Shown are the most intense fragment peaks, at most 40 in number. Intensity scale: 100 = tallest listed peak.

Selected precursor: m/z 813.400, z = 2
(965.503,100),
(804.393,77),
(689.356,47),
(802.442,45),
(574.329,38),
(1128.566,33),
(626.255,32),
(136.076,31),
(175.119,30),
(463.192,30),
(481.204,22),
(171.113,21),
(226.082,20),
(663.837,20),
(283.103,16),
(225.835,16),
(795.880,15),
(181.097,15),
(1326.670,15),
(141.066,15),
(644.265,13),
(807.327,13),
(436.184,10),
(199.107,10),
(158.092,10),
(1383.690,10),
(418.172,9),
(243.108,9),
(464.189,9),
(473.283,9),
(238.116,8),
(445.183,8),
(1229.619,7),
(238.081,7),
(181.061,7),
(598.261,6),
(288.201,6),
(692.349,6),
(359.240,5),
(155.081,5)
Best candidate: unassigned
Measured neutral mass: 1624.785 Da

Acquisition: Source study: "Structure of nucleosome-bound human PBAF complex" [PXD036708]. Sample from Homo sapiens. Experimental condition: strain: Expi293F; material: purified recombinant PBAF complex bound to acetylated nucleosome; treatment: DSS cross-linking with ADP-BeF3. Digested with trypsin. Acquisition details: instrument Q Exactive, fragmentation HCD.